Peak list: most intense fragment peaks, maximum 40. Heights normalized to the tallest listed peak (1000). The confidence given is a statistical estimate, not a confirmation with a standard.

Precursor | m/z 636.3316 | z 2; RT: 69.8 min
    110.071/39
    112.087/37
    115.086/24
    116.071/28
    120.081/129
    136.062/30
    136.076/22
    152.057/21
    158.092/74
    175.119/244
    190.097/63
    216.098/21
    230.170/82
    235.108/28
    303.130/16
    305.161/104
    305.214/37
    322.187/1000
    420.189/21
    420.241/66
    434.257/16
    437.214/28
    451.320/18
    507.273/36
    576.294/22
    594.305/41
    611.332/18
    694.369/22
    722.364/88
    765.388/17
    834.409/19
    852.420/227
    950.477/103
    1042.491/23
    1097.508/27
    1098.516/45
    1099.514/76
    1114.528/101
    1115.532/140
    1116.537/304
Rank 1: (tmtpro)-DSSQLDFR
Certainty: secure, 99%
Modified residues: a TMTpro tag on the N-terminus
Precursor mass error: +0.6 ppm
Backbone bonds with an ion: 7 of 7
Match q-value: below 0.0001
From protein: RNA-binding protein 6 (RBM6, P78332)
Residues: 109-116
Species: Homo sapiens
Observed mass: 1270.649 Da
Order not fixed by the main ion series: none
What each peak is:
175.12	y1
322.19	y2
437.21	y3
765.39	y6
852.42	y7
420.24	b1
507.27	b2
594.31	b3
722.36	b4
950.48	b6
158.09	y1-17
305.16	y2-17
420.19	y3-17
834.41	y7-18
576.29	b3-18
694.37	a4
216.10	internal SQ
303.13	internal SSQ
112.09	imm(R-17)
120.08	imm(F)
305.21	intact tag

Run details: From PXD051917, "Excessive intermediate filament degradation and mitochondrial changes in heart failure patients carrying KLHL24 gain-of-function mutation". Sample: Homo sapiens. Protease used: trypsin. Data were collected with HCD fragmentation on Orbitrap Exploris 480.